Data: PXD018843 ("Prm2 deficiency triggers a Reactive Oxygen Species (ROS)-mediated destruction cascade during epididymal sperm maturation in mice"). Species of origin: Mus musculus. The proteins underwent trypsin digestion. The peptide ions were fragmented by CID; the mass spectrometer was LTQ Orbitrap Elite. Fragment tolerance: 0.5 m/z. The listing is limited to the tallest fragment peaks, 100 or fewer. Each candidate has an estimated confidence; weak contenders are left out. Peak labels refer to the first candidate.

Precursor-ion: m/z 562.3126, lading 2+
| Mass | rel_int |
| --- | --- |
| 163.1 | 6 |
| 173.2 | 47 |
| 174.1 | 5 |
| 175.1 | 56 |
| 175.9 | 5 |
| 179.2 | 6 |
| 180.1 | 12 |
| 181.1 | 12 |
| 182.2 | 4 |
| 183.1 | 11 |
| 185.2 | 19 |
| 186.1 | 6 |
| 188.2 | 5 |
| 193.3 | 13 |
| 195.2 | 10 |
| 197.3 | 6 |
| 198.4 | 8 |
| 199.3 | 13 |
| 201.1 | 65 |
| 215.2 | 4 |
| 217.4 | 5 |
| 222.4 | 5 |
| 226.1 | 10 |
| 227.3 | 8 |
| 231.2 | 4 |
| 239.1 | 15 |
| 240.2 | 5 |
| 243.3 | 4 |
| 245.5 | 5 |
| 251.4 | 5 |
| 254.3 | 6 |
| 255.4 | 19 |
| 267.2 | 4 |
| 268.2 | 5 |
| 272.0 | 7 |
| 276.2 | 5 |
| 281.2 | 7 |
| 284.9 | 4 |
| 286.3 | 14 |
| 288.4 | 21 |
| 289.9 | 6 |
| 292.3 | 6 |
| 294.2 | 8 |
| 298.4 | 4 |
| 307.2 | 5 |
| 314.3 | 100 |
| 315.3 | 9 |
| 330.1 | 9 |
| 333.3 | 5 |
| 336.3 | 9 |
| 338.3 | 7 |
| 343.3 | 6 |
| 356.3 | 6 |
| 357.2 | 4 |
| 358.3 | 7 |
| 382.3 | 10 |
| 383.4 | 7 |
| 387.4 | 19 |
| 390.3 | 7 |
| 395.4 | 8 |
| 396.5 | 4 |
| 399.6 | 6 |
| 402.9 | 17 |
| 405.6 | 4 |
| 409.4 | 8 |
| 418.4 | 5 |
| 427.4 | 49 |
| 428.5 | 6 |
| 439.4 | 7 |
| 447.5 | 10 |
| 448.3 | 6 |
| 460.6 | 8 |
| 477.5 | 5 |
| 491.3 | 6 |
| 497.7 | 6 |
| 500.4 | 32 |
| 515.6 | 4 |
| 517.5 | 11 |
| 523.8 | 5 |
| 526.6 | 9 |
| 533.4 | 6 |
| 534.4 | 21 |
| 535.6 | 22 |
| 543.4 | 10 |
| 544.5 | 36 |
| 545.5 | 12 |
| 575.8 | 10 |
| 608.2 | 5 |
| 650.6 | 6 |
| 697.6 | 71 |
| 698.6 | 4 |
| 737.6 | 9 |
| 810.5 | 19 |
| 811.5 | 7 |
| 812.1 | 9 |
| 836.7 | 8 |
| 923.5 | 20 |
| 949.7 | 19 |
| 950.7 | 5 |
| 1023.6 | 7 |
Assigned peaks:
175.1  y(1) +R
288.4  y(2) +I
387.4  y(3) +V
534.4  y(4) +M[Oxidation]
697.6  y(5) +Y
810.5  y(6) +L
923.5  y(7) +I
201.1  b(2) +AE
314.3  b(3) +I
427.4  b(4) +L
737.6  b(6) +YM[Oxidation]
836.7  b(7) +V
949.7  b(8) +I
183.1  b(2)-H2O
409.4  b(4)-H2O
173.2  a(2)
286.3  a(3)
428.5  b(4) iso1
698.6  y(5) iso1
811.5  y(6) iso1
950.7  b(8) iso1
First choice: AEILYM[Oxidation]VIR
Conf.: very high, 99%
PTMs: oxidation on M6; Calculated mass: 1122.6107 Da; Bond coverage: 7 of 8; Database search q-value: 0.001; Protein: 1700080O16Rik protein (Magea14, Q9D9G4); Species: Mus musculus